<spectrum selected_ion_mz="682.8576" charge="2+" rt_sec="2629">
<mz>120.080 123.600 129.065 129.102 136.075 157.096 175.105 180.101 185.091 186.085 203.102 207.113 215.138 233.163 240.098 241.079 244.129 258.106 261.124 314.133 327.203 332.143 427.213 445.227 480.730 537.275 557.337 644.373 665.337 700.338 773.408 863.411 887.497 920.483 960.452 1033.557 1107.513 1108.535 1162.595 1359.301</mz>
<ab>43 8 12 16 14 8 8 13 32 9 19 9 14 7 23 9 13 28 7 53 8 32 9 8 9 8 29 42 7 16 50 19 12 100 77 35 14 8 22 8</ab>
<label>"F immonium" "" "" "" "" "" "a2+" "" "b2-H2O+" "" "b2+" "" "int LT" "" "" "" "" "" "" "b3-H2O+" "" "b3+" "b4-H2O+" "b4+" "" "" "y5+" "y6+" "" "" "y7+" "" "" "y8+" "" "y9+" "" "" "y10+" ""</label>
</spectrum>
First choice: TTEIFESPLTAR
ID confidence: very high, 99%
Modified residues: none
Elemental formula: C60H97N15O21
Theoretical neutral mass: 1363.6983 Da
Protein match: U1-type domain-containing protein (wbp-4, Q9XUY1)
Residues: 403-414
Protein's organism: Caenorhabditis elegans
Residues whose order the peaks leave open: P8-R12

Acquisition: Sample source (organism): Caenorhabditis elegans. Conditions of this sample: material: embryos; treatment: heat stress (26 °C); extract: GFP-Trap immunoprecipitation. Proteins were proteolysed with trypsin. Fragment spectra were generated by HCD and measured on Orbitrap Exploris 480.